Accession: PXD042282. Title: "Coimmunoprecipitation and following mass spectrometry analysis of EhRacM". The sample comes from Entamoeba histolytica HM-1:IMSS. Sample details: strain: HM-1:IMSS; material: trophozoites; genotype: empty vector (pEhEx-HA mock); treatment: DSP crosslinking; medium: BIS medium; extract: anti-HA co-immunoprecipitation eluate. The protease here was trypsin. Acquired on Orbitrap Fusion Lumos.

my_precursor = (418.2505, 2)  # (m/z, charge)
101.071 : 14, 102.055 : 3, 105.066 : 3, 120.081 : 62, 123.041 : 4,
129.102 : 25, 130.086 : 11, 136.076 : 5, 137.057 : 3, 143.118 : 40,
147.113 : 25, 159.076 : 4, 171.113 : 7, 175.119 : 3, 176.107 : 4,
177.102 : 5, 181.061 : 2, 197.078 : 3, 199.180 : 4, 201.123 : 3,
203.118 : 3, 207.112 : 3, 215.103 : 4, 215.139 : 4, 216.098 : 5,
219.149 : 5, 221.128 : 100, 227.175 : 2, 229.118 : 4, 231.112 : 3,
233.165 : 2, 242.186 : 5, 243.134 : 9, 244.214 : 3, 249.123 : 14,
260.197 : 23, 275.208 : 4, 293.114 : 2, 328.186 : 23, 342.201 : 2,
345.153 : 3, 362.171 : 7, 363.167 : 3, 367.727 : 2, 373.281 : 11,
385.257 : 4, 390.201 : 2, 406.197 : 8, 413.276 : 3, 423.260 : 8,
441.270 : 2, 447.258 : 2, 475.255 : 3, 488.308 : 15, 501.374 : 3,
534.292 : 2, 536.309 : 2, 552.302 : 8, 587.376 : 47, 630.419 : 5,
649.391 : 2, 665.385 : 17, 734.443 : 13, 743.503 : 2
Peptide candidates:
1. TFVDLLK - very high
Mods: none; Calculated monoisotopic mass: 834.4851 Da; Mass error: +1.6 ppm; Matched intensity: 65%; Bond coverage: 6 of 6; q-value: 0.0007; Protein: Ran-binding protein, putative (EHI_009630, C4LZ37); Taxon: Entamoeba histolytica; Neutral mass: 834.486 Da
Marked peaks:
y1+: 147.113
y2+: 260.197
y3+: 373.281
y4+: 488.308
y5+: 587.376
y6+: 734.443
y6++: 367.727
b2+: 249.123
y1-H2O+: 129.102
y1-NH3+: 130.086
y2-H2O+: 242.186
b2-H2O+: 231.112
a2+: 221.128
internal-LL-CO: 199.180
internal-DL-CO: 201.123
internal-VD: 215.103
internal-LL: 227.175
internal-DL: 229.118
internal-VDL: 328.186
internal-DLL: 342.201
internal-FVD: 362.171
internal-VDLL: 441.270
internal-FVDL: 475.255
F immonium: 120.081